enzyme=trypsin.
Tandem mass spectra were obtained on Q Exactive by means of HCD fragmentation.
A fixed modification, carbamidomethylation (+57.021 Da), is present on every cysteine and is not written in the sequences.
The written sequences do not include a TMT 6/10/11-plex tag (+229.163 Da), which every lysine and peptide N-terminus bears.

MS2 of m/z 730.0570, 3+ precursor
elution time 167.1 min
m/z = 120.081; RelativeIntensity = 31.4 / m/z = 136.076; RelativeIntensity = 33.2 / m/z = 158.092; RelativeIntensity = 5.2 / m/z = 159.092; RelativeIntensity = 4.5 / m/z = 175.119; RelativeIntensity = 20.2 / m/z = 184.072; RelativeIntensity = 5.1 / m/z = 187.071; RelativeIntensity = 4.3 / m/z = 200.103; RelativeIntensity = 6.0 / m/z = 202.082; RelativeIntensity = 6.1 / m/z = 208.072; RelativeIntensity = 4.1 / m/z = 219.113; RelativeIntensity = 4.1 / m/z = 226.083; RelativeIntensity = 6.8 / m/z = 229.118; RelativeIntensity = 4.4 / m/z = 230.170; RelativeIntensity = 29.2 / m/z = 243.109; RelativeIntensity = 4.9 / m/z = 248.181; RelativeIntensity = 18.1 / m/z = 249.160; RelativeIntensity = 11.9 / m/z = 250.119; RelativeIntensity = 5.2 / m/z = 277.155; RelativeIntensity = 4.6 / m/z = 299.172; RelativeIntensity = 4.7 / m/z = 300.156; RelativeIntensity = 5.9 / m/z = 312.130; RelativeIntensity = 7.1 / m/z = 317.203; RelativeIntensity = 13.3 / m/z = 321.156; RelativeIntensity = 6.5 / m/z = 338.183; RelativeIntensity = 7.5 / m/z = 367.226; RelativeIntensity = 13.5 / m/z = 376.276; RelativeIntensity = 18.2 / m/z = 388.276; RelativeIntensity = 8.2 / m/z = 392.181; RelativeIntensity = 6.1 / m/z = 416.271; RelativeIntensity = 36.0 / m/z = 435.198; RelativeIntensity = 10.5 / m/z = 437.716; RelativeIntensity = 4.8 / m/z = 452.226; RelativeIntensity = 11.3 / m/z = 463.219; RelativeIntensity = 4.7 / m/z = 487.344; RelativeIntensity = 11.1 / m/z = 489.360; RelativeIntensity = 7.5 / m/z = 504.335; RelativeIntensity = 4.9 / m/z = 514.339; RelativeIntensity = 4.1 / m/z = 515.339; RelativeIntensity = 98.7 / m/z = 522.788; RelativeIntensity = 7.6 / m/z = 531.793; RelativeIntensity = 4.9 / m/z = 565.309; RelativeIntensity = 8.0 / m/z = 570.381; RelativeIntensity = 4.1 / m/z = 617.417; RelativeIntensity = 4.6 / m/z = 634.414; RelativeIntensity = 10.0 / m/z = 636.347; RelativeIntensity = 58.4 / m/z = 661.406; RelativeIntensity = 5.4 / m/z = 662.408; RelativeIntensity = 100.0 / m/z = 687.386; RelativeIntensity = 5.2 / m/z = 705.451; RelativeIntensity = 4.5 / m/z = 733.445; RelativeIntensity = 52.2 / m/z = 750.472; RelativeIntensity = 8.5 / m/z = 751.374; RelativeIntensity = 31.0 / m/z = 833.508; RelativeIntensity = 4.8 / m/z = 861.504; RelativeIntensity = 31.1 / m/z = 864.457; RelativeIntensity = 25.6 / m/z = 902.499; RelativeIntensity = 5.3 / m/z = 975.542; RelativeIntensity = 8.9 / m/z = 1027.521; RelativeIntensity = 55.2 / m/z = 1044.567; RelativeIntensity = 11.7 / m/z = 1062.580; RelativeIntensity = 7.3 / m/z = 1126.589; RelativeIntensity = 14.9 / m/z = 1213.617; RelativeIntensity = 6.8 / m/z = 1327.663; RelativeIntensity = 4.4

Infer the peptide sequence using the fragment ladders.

At charge 3+, a precursor m/z of 730.0570 gives a neutral mass of 2187.149 Da.

Take water plus a proton (19.018) as the start and read the y series from the C-terminus:
y1 175.119: +156.101 = R
y2 338.183: +163.064 = Y
y3 452.226: +114.043 = N
y4 565.309: +113.083 = L/I
y5 636.347: +71.038 = A
y6 751.374: +115.027 = D
y7 864.457: +113.083 = L/I
y8 1027.521: +163.064 = Y
y9 1126.589: +99.068 = V
y10 1213.617: +87.028 = S
y11 1327.663: +114.046 = N
What is left from the last y ion to MH+: 860.49 = an open gap

The b series is read from the N-terminus and starts from a proton (1.007):
b1 317.203: +316.196 = S with the terminal +229.16
b2 416.271: +99.068 = V
b3 515.339: +99.068 = V
b4 662.408: +147.069 = F
b5 733.445: +71.037 = A
b6 861.504: +128.059 = Q
b7 975.542: +114.038 = N
b8 1062.580: +87.038 = S

So the match is SVVFAQNSVYLDALNYR, and its mass works out to 2187.153 Da. Telling L from I takes more than these masses.

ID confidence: very high, 99%
Matched peaks:
* 175.119 = y1+
* 338.183 = y2+
* 452.226 = y3+
* 565.309 = y4+
* 636.347 = y5+
* 751.374 = y6+
* 864.457 = y7+
* 1027.521 = y8+
* 1126.589 = y9+
* 1213.617 = y10+
* 1327.663 = y11+
* 317.203 = b1+
* 416.271 = b2+
* 515.339 = b3+
* 662.408 = b4+
* 733.445 = b5+
* 861.504 = b6+
* 975.542 = b7+
* 1062.580 = b8+
* 158.092 = y1-NH3+
* 321.156 = y2-NH3+
* 435.198 = y3-NH3+
* 1044.567 = b8-H2O+
* 388.276 = a2+
* 487.344 = a3+
* 634.414 = a4+
* 705.451 = a5+
* 833.508 = a6+
* 184.072 = internal NS-H2O
* 187.071 = internal DA
* 200.103 = internal AQ
* 202.082 = internal NS
* 219.113 = internal FA
* 229.118 = internal LD
* 243.109 = internal QN
* 249.160 = internal YL-CO
* 277.155 = internal YL
* 299.172 = internal ALN
* 300.156 = internal LDA
* 392.181 = internal YLD
* 463.219 = internal YLDA
* 120.081 = Imm-F
* 136.076 = Imm-Y
* 230.170 = whole tag